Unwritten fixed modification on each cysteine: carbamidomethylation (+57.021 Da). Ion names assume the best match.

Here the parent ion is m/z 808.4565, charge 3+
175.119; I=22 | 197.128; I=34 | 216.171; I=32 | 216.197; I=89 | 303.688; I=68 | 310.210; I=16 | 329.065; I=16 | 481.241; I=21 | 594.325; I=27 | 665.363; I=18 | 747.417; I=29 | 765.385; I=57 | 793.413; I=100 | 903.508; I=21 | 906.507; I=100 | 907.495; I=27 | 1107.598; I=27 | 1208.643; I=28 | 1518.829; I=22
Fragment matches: 747.42 (y7); 903.51 (y9 +GV); 1107.60 (y11 +GF); 1208.64 (y12 +T); 481.24 (b4); 594.33 (b5 +I); 665.36 (b6 +A); 793.41 (b7 +Q); 906.51 (b8 +I); 197.13 (internal PV); 310.21 (internal IPV)
Likeliest peptide: HLTEIAQIPVLTGFGVSTLADIK
Certainty: highly likely
Modifications: none
Chemical formula: C111H183N27O33
Matched intensity: 56%
Bonds covered: 9 of 22
Protein match: Tryptophan synthase alpha chain (trpA, Q8DVF2)
Protein positions: 199-221
Precursor neutral mass: 2422.348 Da

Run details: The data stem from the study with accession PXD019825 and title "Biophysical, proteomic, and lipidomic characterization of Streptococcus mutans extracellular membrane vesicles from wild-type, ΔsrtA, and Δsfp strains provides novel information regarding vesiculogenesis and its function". Derived from Streptococcus mutans serotype C. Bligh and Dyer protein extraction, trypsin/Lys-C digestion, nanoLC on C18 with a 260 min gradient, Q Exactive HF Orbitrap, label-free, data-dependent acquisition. Recorded for this sample: material: cytoplasmic membrane; medium: Terleckyj defined medium; genotype: wild type. Digestion was done with trypsin. Spectra from Q Exactive HF.